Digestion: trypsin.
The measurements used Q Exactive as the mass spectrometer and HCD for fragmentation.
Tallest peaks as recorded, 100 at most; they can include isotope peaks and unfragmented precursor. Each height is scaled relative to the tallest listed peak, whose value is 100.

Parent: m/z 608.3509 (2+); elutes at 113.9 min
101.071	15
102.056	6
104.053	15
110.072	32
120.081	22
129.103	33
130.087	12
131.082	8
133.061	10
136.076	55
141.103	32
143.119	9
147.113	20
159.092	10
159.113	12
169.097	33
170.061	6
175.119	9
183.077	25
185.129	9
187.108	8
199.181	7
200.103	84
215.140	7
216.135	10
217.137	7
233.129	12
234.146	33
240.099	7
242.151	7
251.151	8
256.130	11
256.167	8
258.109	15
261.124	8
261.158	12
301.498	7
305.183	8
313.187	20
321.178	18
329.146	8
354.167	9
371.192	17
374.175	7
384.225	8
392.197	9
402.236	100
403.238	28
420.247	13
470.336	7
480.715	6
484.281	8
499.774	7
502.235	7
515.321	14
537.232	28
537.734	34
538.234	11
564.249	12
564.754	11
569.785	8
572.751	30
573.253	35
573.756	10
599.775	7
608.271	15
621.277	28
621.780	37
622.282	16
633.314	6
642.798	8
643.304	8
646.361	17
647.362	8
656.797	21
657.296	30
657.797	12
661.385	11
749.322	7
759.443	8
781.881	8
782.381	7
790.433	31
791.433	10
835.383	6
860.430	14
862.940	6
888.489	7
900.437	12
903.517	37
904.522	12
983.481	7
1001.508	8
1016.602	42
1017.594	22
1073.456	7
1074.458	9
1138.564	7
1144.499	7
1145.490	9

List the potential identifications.
AQILEQIVSSK, probability 99%

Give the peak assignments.
Imm-Q	101.071
Imm-E	102.056
y_1-H2O	129.103
y_1-NH3	130.087
y_1	147.113
b_2-NH3	183.077
b_2	200.103
y_2-H2O	216.135
y_2	234.146
b_3	313.187
y_3	321.178
internal-LEQ	371.192
y_4-H2O	402.236
y_4-H2O iso1	403.238
y_4	420.247
internal-QILE	484.281
y_5-H2O	515.321
y_6	661.385
y_7	790.433
y_7 iso1	791.433
y_8	903.517
y_8 iso1	904.522
y_9	1016.602

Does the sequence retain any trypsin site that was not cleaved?
No site was missed.

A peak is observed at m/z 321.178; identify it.
m/z 321.178 is labelled y_3, which refers to the last 3 residues (SSK), charge 1+.

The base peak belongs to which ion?
What appears at m/z 402.236 is y_4-H2O, namely the last 4 residues (VSSK), charge 1+ after loss of water.